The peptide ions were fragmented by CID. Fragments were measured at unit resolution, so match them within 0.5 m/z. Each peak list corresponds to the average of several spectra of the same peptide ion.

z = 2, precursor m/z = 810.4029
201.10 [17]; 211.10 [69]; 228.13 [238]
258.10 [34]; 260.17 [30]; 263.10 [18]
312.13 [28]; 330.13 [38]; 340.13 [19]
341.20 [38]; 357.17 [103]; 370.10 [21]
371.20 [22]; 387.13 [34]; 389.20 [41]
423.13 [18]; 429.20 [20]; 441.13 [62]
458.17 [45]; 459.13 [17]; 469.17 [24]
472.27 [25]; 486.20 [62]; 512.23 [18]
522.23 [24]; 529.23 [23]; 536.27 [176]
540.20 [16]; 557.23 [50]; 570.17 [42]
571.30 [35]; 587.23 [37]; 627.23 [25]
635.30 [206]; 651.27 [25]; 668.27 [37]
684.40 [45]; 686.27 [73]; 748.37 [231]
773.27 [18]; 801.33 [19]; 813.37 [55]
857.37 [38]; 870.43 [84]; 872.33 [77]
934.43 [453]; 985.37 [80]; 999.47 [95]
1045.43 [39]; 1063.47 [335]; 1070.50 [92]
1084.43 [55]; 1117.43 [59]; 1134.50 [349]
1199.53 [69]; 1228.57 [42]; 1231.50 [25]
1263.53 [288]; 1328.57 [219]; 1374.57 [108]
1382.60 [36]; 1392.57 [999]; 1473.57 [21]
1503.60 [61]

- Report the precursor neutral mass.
  Subtract 1.00728 from the m/z and multiply the result by 2: 1618.791 Da.

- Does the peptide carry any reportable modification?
  Yes, as follows: oxidation on M10.

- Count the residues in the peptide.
  13 residues.

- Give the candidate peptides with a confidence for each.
  VQEEAEWLVM[Oxidation]ELK
Confidence: very high, 99%

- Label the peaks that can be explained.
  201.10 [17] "?"; 211.10 [69] "b2-NH3"; 228.13 [238] "b2"
258.10 [34] "?"; 260.17 [30] "y2"; 263.10 [18] "?"
312.13 [28] "?"; 330.13 [38] "?"; 340.13 [19] "b3-NH3"
341.20 [38] "?"; 357.17 [103] "b3"; 370.10 [21] "?"
371.20 [22] "y3-H2O"; 387.13 [34] "?"; 389.20 [41] "y3"
423.13 [18] "?"; 429.20 [20] "?"; 441.13 [62] "?"
458.17 [45] "a4"; 459.13 [17] "?"; 469.17 [24] "b4-NH3"
472.27 [25] "?"; 486.20 [62] "b4"; 512.23 [18] "?"
522.23 [24] "?"; 529.23 [23] "a5"; 536.27 [176] "y4"
540.20 [16] "b5-NH3"; 557.23 [50] "b5"; 570.17 [42] "?"
571.30 [35] "?"; 587.23 [37] "?"; 627.23 [25] "?"
635.30 [206] "y5"; 651.27 [25] "?"; 668.27 [37] "b6-H2O"
684.40 [45] "?"; 686.27 [73] "b6"; 748.37 [231] "y6"
773.27 [18] "?"; 801.33 [19] "?"; 813.37 [55] "?"
857.37 [38] "?"; 870.43 [84] "?"; 872.33 [77] "b7"
934.43 [453] "y7"; 985.37 [80] "b8"; 999.47 [95] "?"
1045.43 [39] "y8-H2O"; 1063.47 [335] "y8"; 1070.50 [92] "?"
1084.43 [55] "b9"; 1117.43 [59] "y9-NH3"; 1134.50 [349] "y9"
1199.53 [69] "?"; 1228.57 [42] "?"; 1231.50 [25] "b10"
1263.53 [288] "y10"; 1328.57 [219] "?"; 1374.57 [108] "y11-H2O"
1382.60 [36] "?"; 1392.57 [999] "y11"; 1473.57 [21] "b12"
1503.60 [61] "y12-NH3"